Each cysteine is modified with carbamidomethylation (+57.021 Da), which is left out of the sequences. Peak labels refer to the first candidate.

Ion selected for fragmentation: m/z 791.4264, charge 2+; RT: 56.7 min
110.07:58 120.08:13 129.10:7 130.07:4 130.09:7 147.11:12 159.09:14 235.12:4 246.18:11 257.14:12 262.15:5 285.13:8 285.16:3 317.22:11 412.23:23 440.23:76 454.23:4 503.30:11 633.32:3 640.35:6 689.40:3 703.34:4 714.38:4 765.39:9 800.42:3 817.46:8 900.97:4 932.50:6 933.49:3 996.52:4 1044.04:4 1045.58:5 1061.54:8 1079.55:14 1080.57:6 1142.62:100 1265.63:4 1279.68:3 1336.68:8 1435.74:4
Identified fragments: 147.11 is y1 +K, 246.18 is y2 +V, 317.22 is y3 +A, 503.30 is y4 +W, 689.40 is y6 +SV, 817.46 is y7 +Q, 1142.62 is y10 +PLD, 1279.68 is y11 +H, 640.35 is y11++, 440.23 is b3 +(ac)-LFH, 765.39 is b6 +PLD, 1079.55 is b9 +QSV, 1265.63 is b10 +W, 633.32 is b10++, 1336.68 is b11 +A, 1435.74 is b12 +V, 129.10 is y1-H2O, 130.09 is y1-NH3, 285.16 is b2-H2O, 1061.54 is b9-H2O, 412.23 is a3, 235.12 is internal HP, 454.23 is internal PLDQ, 110.07 is imm. H, 120.08 is imm. F, 159.09 is imm. W
Shortlist:
1. (ac)-LFHPLDQSVWAVK | near certain
Elemental formula: C76H112N18O19 | Monoisotopic mass: 1580.8351 Da | Share of listed intensity explained: 86% | Bonds covered: 8 of 12 | Source protein: Oxysterol-binding protein-related protein 5 (OSBPL5, Q9H0X9) | Protein positions: 190-202 | Observed mass: 1580.838 Da | Order taken from the database: L1-F2, P4-D6, S8-V9

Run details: Derived from Homo sapiens. Proteins were cut into peptides with trypsin. Fragmentation = HCD.